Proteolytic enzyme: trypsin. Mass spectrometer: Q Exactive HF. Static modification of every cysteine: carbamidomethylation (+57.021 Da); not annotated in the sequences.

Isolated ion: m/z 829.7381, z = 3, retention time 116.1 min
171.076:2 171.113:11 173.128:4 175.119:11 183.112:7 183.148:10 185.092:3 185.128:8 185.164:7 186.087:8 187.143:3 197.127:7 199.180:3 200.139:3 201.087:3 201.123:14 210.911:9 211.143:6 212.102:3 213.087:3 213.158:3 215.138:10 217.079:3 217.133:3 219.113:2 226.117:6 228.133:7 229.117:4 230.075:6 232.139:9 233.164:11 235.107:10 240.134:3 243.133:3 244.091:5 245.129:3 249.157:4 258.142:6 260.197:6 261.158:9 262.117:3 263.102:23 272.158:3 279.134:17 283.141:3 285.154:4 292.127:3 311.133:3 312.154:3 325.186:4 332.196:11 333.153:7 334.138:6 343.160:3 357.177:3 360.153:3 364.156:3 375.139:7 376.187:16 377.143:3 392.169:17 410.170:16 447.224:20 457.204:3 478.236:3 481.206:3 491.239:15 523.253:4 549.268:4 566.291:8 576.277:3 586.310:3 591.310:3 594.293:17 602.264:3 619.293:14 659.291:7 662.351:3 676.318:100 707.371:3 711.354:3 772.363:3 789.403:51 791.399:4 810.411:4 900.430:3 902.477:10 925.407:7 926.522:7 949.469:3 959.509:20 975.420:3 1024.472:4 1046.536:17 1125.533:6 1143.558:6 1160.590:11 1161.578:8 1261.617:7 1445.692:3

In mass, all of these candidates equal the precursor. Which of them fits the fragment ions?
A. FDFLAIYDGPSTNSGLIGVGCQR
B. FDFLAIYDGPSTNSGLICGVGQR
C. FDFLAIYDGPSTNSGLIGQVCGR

Best fit: C

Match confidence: 99%
Ions assigned:
int(GL) 171.113
y1+ 175.119
int(PS) 185.092
int(LA) 185.128
int(GQ) 186.087
int(QV-CO) 200.139
int(QV) 228.133
y2+ 232.139
int(FL-CO) 233.164
a2+ 235.107
int(SGL-H2O) 240.134
int(SGL) 258.142
int(FL) 261.158
b2+ 263.102
int(GQV) 285.154
int(FLA) 332.196
int(GPST) 343.160
int(TNSG) 360.153
y3-NH3+ 375.139
int(DFL) 376.187
y3+ 392.169
b3+ 410.170
int(DFLA) 447.224
y4+ 491.239
b4+ 523.253
a5+ 566.291
b5-H2O+ 576.277
b5+ 594.293
y5-NH3+ 602.264
y5+ 619.293
y6-NH3+ 659.291
y6+ 676.318
b6+ 707.371
y7-NH3+ 772.363
y7+ 789.403
y8+ 902.477
y9+ 959.509
b9-H2O+ 1024.472
y10+ 1046.536
y11-NH3+ 1143.558
y11+ 1160.590
y22-H2O++ 1161.578
y12+ 1261.617
y14+ 1445.692